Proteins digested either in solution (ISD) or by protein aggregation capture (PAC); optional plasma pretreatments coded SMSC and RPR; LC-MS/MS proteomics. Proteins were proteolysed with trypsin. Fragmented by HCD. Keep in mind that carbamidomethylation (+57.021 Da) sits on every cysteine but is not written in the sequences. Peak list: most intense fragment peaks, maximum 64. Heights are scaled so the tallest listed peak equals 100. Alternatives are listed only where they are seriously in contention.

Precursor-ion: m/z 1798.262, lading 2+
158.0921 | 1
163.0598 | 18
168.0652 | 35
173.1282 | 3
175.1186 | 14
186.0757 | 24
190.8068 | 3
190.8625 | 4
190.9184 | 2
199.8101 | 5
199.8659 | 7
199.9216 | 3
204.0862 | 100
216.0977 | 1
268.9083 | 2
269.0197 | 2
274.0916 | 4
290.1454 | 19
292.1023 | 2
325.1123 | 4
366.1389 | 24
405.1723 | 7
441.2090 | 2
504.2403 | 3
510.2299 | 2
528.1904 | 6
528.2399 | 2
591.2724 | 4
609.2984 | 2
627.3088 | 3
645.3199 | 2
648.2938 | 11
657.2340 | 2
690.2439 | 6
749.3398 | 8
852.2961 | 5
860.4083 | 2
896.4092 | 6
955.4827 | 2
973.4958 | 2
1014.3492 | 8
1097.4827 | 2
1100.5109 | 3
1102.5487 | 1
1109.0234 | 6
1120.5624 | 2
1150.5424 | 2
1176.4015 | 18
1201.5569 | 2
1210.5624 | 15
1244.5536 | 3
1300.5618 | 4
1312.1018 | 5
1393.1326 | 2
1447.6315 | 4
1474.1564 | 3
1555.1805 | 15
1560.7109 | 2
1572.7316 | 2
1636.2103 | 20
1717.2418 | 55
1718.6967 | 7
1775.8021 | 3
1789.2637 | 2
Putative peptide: SLGSGGSVSQLFSNFTGSVDDR carrying about 1378 Da of N-glycan of unsettled composition (90%)
Measured neutral mass: 3594.509 Da
Labelled peaks: 158.0921 [y1-NH3], 168.0652 [HexNAc-2H2O oxonium], 173.1282 [a2], 175.1186 [y1], 186.0757 [HexNAc-H2O oxonium], 204.0862 [HexNAc oxonium], 216.0977 [internal SQ], 290.1454 [y2], 366.1389 [HexHexNAc oxonium], 405.1723 [y3], 441.2090 [b6-H2O], 504.2403 [y4], 528.1904 [Hex2HexNAc oxonium], 528.2399 [b7-H2O], 591.2724 [y5], 627.3088 [b8-H2O], 645.3199 [b8], 648.2938 [y6], 749.3398 [y7], 860.4083 [b10], 896.4092 [y8], 955.4827 [b11-H2O], 973.4958 [b11], 1097.4827 [y10], 1102.5487 [b12-H2O], 1109.0234 [Y0(2+)], 1120.5624 [b12], 1210.5624 [Y1(2+)], 1244.5536 [y11], 1312.1018 [Y2(2+)], 1393.1326 [Y3(2+)], 1474.1564 [Y4(2+)], 1555.1805 [Y5(2+)], 1572.7316 [y14]